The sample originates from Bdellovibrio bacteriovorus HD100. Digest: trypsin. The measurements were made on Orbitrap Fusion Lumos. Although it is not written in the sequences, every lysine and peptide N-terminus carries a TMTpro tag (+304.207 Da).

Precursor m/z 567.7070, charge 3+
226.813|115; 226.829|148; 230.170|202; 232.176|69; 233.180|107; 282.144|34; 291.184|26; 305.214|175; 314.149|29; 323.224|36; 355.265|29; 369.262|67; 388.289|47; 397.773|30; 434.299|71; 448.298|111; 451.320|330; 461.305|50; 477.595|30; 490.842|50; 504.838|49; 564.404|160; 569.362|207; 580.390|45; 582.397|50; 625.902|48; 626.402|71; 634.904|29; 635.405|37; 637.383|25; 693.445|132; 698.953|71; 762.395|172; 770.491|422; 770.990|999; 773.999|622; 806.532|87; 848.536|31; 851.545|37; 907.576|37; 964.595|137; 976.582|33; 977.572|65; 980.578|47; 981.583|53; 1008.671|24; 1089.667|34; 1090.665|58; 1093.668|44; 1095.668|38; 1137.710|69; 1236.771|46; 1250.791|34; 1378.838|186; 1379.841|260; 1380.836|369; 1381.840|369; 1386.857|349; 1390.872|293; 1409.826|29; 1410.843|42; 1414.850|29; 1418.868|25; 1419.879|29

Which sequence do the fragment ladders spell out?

The precursor sits at m/z 567.7070 with charge 3+, so the neutral mass is 1700.099 Da.

From the C-terminus, the y series, with water plus one proton (19.018) as its origin:
y1 451.320: +432.302 = K(+304.21)
y2 564.404: +113.084 = L/I
y3 693.445: +129.041 = E
y4 806.532: +113.087 = L/I
y5 907.576: +101.044 = T
y6 964.595: +57.019 = G
Gap from the last y ion to MH+: 736.51 = K(+304.21) with the terminal +304.21

In the b series, reading runs from the N-terminus and begins at a proton (1.007):
b ion 1008.671: +1007.664 = residues left unassigned
b ion 1137.710: +129.039 = E
b ion 1250.791: +113.081 = L/I
From the last b ion to the whole peptide (MH+ - H2O): 432.30 = K(+304.21)

This spectrum was matched to KGTLELK, which has a computed mass of 1700.102 Da. Note that the steps do not separate L from I.

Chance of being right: 99%
Peak identities: 305.21 tag ion, 369.26 b1 2+, 397.77 b2 2+, 434.30 y1-NH3, 448.30 b3 2+, 451.32 y1, 504.84 b4 2+, 564.40 y2, 569.36 b5 2+, 625.90 b6 2+, 626.40 b6 2+ isotope, 693.45 y3, 806.53 y4, 907.58 y5, 964.60 y6, 1008.67 b4, 1137.71 b5, 1250.79 b6